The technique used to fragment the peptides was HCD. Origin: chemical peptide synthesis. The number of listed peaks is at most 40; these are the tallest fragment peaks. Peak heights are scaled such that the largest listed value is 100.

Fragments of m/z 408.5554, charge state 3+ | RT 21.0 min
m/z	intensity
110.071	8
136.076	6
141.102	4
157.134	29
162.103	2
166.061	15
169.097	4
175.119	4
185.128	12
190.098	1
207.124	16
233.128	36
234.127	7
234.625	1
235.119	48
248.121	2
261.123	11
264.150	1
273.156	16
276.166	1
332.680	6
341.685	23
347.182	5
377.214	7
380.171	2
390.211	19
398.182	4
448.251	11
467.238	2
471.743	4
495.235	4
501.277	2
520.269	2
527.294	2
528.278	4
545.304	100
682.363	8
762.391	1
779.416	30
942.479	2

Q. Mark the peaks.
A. 110.07 [immonium H], 136.08 [immonium Y], 141.10 [internal AP-CO], 157.13 [a(2)], 169.10 [internal AP], 175.12 [y(1)], 185.13 [b(2)], 207.12 [internal PH-CO], 233.13 [internal PY-CO], 235.12 [internal PH], 261.12 [internal PY], 264.15 [y(5)-H2O 2+], 273.16 [y(5) 2+], 276.17 [y(2)], 332.68 [y(6)-H2O 2+], 341.69 [y(6) 2+], 347.18 [y(9) 3+], 377.21 [y(3)], 390.21 [y(7) 2+], 398.18 [internal YPH], 448.25 [y(4)], 471.74 [y(8) 2+], 495.24 [internal PYPH], 520.27 [y(9) 2+], 527.29 [y(5)-H2O], 528.28 [y(5)-NH3], 545.30 [y(5)], 682.36 [y(6)], 762.39 [y(7)-NH3], 779.42 [y(7)], 942.48 [y(8)]

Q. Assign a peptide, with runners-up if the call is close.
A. LAPYPHPATTR
Chance of being right: 0.99